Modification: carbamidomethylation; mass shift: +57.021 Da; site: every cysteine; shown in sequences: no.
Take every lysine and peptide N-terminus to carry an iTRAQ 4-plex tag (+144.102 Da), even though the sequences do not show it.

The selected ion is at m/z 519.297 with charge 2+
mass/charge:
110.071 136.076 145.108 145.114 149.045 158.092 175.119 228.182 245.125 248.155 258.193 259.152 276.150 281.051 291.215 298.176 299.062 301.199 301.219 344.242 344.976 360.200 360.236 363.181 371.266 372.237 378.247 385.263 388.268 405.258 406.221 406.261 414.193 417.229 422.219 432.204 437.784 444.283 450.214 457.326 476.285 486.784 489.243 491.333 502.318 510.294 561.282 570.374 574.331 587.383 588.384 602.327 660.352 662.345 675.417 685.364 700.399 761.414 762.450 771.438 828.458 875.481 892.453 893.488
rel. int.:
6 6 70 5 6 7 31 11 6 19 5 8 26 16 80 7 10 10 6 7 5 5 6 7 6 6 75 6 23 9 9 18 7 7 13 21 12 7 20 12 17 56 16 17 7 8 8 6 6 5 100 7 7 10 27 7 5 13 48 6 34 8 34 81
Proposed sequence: MSSPLSK, probability 99%
Modified residues: only the fixed ones
Elemental formula: C39[13C]6H80N10[15N]2O13S
Bonds covered: 6 of 6
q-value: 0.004
Observed mass: 1036.579 Da
Peptide ends: one end was not made by the enzyme
Residues whose order the peaks leave open: none
Matched peaks:
y1	291.215
y2	378.247
y3	491.333
y4	588.384
y5	675.417
y6	762.450
b1	276.150
b2	363.181
b3	450.214
b5	660.352
y2-18	360.236
y4-18	570.374
b3-18	432.204
a1	248.155
a3	422.219
precursor-18^2	510.294
internal SPL	298.176
whole tag	145.108

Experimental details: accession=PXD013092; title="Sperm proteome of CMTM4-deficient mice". Sample origin: Mus musculus. Recorded for this sample: material: sperm; itraq mix: Cmtm4 knockout and wild type. The proteins were cleaved with trypsin. Note that the instrument was Q Exactive.